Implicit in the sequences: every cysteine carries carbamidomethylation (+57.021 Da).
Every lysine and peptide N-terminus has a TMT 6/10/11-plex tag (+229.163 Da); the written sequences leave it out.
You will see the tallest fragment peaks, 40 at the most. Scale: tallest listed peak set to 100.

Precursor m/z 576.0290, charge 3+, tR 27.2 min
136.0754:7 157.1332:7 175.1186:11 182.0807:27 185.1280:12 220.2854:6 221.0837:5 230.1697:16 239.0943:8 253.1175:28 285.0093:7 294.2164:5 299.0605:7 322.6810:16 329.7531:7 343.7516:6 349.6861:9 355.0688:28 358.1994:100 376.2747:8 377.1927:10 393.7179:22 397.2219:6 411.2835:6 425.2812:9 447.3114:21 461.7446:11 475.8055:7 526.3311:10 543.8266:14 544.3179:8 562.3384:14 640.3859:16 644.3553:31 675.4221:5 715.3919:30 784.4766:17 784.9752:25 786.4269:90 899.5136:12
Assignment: KVYTTIDAK 0.99
Modifications: only the fixed ones
Theoretical neutral mass: 1725.0645 Da
Precursor error: +0.4 ppm
Share of listed intensity explained: 18%
Precursor neutral mass: 1725.065 Da
Order not shown by the fragments: none
Ion assignments: imm Y = 136.0754, cleaved tag = 230.1697, b1++ = 294.2164, b2++ = 343.7516, y1 = 376.2747, b3++ = 425.2812, y2 = 447.3114, b4++ = 475.8055, b5++ = 526.3311, y3 = 562.3384, b7++ = 640.3859, y4 = 675.4221

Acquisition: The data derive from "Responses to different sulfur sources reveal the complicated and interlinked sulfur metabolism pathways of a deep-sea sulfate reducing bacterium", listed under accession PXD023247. Species sampled: Oceanidesulfovibrio marinus. Conditions of this sample: run type: fraction series; strain: CS1; material: cells. Proteins were digested with trypsin. The instrument was Q Exactive Plus, and the fragmentation method was HCD.